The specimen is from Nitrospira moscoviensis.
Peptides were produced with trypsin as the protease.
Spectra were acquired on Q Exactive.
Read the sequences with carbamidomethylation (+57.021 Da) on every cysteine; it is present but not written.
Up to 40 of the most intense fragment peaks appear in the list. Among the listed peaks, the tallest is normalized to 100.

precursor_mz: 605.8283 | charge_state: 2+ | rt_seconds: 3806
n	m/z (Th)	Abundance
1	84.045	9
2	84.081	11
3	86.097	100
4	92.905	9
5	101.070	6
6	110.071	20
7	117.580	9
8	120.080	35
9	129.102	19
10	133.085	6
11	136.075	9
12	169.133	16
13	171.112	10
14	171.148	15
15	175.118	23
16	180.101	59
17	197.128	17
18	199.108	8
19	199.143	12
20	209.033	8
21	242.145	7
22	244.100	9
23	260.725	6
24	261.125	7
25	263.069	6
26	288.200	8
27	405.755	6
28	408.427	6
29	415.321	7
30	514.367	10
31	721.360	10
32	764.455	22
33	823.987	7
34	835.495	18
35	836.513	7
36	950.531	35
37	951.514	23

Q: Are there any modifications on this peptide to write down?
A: Yep: oxidation on M2.

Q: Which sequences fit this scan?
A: LM[+15.9949]DASYLILR
Confidence in the match: 99%

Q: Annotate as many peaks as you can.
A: 175.12 y1, 288.20 y2, 514.37 y4, 764.46 y6, 835.50 y7, 950.53 y8, 261.13 b2, 197.13 b2-CH4SO, 86.10 imm L/I, 136.08 imm Y

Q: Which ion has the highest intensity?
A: m/z 86.097 is labelled imm L/I, which refers to the immonium ion of leucine or isoleucine.

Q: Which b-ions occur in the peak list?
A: b2.

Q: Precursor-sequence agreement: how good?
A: Since the calculated m/z is 605.8286, the error works out to -0.6 ppm.

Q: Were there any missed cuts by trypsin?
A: Missed sites: 0.